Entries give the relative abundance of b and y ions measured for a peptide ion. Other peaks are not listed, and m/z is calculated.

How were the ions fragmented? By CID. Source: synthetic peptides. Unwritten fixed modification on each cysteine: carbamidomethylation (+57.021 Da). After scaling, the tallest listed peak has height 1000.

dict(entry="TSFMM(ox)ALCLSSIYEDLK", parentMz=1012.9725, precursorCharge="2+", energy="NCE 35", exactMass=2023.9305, mass_to_charge=np.array([336.155,375.224,467.196,477.743,504.266,534.285,614.231,667.330,670.842,685.268,706.361,779.878,780.414,798.352,845.398,867.446,918.933,954.478,958.383,962.449,1067.562,1071.467,1158.499,1227.593,1245.531,1340.677,1358.615,1411.714,1521.679,1558.749,1650.721,1765.748,1878.832]), relInt=np.array([31,62,78,31,62,31,31,578,31,78,31,31,297,328,156,438,266,641,141,94,312,125,109,1000,47,656,78,266,47,47,78,62,47]), ion=["b_3","y_3","b_4","y_8^2","y_4","y_9^2","b_5","y_5","y_11^2","b_6","y_12^2","y_13^2","y_6","b_7","y_14^2","y_7","y_15^2","y_8","b_8","y_16^2","y_9","b_9","b_10","y_10","b_11","y_11","b_12","y_12","b_13","y_13","b_14","b_15","b_16"])

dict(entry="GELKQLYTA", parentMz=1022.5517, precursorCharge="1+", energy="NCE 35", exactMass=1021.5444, mass_to_charge=np.array([300.155,428.250,556.309,595.309,669.393,723.404,832.456,836.488,933.504]), relInt=np.array([20,40,170,50,380,100,1000,240,800]), ion=["b_3","b_4","b_5","y_5","b_6","y_6","b_7","y_7","b_8"])

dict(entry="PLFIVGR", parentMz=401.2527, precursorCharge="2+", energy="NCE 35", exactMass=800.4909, mass_to_charge=np.array([211.144,232.140,331.209,358.213,444.293,471.297,570.365,591.361,704.445]), relInt=np.array([280,40,120,120,210,40,20,1000,90]), ion=["b_2","y_2","y_3","b_3","y_4","b_4","b_5","y_5","y_6"])

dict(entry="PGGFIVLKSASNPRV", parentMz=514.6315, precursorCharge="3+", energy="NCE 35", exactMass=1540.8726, mass_to_charge=np.array([155.081,212.103,286.661,359.171,365.696,371.240,406.755,429.743,450.271,472.255,485.283,485.790,529.306,535.819,571.324,572.315,586.327,592.362,643.352,665.896,684.408,694.406,712.904,722.917,730.384,812.503,858.479,899.535,971.563]), relInt=np.array([20,30,30,180,10,120,30,170,30,220,90,230,10,420,90,270,40,720,70,280,90,1000,80,90,210,30,30,10,10]), ion=["b_2","b_3","y_5^2","b_4","y_7^2","y_3","b_8^2","y_8^2","b_9^2","b_5","y_4","b_10^2","b_11^2","y_10^2","b_6","y_5","b_12^2","y_11^2","y_6","y_12^2","b_7","y_13^2","b_14^2","y_14^2","y_7","b_8","y_8","b_9","y_9"])

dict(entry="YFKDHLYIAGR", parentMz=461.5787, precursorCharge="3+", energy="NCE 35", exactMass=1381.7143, mass_to_charge=np.array([175.119,208.634,232.140,277.634,290.166,303.178,311.139,346.164,346.708,402.706,415.238,416.262,439.234,472.751,484.237,536.799,540.779,554.261,576.298,579.325,604.809,610.333,691.320,692.409,804.404,829.468,944.495,967.467]), relInt=np.array([241,23,92,103,80,322,368,92,218,448,241,942,126,149,276,736,253,161,138,1000,126,586,287,230,80,34,34,11]), ion=["y_1","y_4^2","y_2","b_4^2","y_5^2","y_3","b_2","b_5^2","y_6^2","b_6^2","y_7^2","y_4","b_3","y_8^2","b_7^2","y_9^2","b_8^2","b_4","b_9^2","y_5","b_10^2","y_10^2","b_5","y_6","b_6","y_7","y_8","b_7"])

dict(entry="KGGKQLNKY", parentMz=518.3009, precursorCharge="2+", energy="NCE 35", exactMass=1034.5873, mass_to_charge=np.array([182.081,186.124,243.145,310.176,371.240,397.232,424.219,427.764,454.253,537.303,612.383,665.362,726.426,850.478,854.521,907.500]), relInt=np.array([20,20,30,61,40,10,61,1000,121,51,51,30,242,20,20,172]), ion=["y_1","b_2","b_3","y_2","b_4","y_6^2","y_3","b_8^2","y_8^2","y_4","b_6","y_5","b_7","y_7","b_8","y_8"])

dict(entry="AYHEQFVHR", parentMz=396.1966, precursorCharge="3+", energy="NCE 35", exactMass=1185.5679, mass_to_charge=np.array([175.119,235.108,279.661,312.178,372.167,408.212,411.246,476.741,506.735,558.315,629.268,776.336]), relInt=np.array([62,62,31,438,62,62,188,1000,62,219,62,94]), ion=["y_1","b_2","y_4^2","y_2","b_3","y_6^2","y_3","y_7^2","b_8^2","y_4","b_5","b_6"])

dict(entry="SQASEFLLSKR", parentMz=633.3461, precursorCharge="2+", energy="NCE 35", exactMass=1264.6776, mass_to_charge=np.array([216.098,287.135,303.214,374.167,390.246,446.766,490.282,503.210,525.801,546.290,589.830,616.414,650.278,763.362,876.446,892.525,963.478,979.557,1050.594,1091.573]), relInt=np.array([300,180,70,40,470,20,170,550,690,20,100,480,30,780,80,360,30,690,1000,20]), ion=["b_2","b_3","y_2","b_4","y_3","y_7^2","y_8^2","b_5","y_9^2","b_10^2","y_10^2","y_5","b_6","b_7","b_8","y_7","b_9","y_8","y_9","b_10"])

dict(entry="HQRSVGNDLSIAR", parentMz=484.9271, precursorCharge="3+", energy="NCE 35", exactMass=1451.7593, mass_to_charge=np.array([175.119,211.617,246.156,255.133,266.125,304.667,333.178,337.695,359.240,390.199,394.717,422.226,423.227,446.272,447.712,472.762,504.254,509.258,547.771,559.356,594.328,604.313,608.326,639.831,658.357,665.348,674.383,779.391,788.426,845.448,894.418]), relInt=np.array([70,28,28,42,42,70,42,42,113,99,14,42,28,521,916,113,225,14,141,310,310,85,56,56,1000,28,85,14,28,42,28]), ion=["y_1","b_3^2","y_2","b_4^2","b_2","b_5^2","b_6^2","y_6^2","y_3","b_7^2","y_7^2","b_3","y_8^2","y_4","b_8^2","y_9^2","b_9^2","b_4","b_10^2","y_5","y_11^2","b_11^2","b_5","b_12^2","y_12^2","b_6","y_6","b_7","y_7","y_8","b_8"])

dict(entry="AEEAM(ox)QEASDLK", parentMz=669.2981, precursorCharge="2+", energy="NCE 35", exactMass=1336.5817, mass_to_charge=np.array([201.087,260.197,330.130,331.671,375.224,401.167,462.256,469.218,504.737,533.293,548.202,569.258,633.780,662.336,676.261,790.394,805.303,876.340,937.430,963.372,1008.467,1078.399,1137.509,1191.483]), relInt=np.array([224,408,347,31,357,173,827,122,61,663,316,806,163,449,82,786,347,561,725,245,1000,490,582,623]), ion=["b_2","y_2","b_3","y_6^2","y_3","b_4","y_4","y_8^2","y_9^2","y_5","b_5","y_10^2","y_11^2","y_6","b_6","y_7","b_7","b_8","y_8","b_9","y_9","b_10","y_10","b_11"])